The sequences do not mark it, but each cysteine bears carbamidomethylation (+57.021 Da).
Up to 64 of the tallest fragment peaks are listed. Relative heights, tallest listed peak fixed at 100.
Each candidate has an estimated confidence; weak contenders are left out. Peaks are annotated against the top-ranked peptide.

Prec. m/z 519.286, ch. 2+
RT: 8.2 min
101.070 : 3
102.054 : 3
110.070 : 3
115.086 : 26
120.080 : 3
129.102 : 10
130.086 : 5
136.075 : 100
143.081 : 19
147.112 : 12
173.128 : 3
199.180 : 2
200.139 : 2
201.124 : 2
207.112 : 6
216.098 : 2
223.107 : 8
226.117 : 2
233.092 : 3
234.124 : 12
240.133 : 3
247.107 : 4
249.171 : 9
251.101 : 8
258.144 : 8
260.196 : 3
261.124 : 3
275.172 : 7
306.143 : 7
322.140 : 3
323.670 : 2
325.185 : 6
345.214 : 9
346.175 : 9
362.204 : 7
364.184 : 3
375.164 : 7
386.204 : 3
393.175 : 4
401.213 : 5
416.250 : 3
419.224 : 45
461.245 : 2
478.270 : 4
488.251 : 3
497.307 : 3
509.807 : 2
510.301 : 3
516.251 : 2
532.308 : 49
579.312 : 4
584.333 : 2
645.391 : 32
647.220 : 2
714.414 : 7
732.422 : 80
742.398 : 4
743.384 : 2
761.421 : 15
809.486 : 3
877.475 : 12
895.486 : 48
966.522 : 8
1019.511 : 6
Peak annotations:
- 147.112: y1 +K
- 275.172: y2 +Q
- 362.204: y3 +S
- 419.224: y4 +G
- 532.308: y5 +L
- 645.391: y6 +L
- 732.422: y7 +S
- 895.486: y8 +Y
- 966.522: y9 +A
- 143.081: b2 +AA
- 306.143: b3 +Y
- 393.175: b4 +S
- 129.102: y1-18
- 130.086: y1-17
- 258.144: y2-17
- 401.213: y4-18
- 714.414: y7-18
- 877.475: y8-18
- 375.164: b4-18
- 488.251: b5-18
- 115.086: a2
- 173.128: internal SL-28
- 201.124: internal SL
- 216.098: internal SQ
- 223.107: internal YS-28
- 233.092: internal YS-18
- 251.101: internal YS
- 322.140: internal AYS
- 346.175: internal YSL-18
- 364.184: internal YSL
- 386.204: internal LGSQ
- 101.070: imm. Q
- 136.075: imm. Y
Plausible peptides:
- AAYSLLGSQK | 99%
Modified residues: none | Molecular formula: C46H76N12O15 | Calculated mass: 1036.5553 Da | Explained intensity: 81% | Cleavages seen: 9 of 9 | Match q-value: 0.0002

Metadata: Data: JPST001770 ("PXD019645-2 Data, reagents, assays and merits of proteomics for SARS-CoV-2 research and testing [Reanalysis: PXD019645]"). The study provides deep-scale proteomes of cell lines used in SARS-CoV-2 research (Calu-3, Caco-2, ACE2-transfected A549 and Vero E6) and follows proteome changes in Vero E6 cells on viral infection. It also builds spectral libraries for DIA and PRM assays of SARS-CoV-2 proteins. The protease used was trypsin. Spectrometer: Orbitrap Fusion Lumos.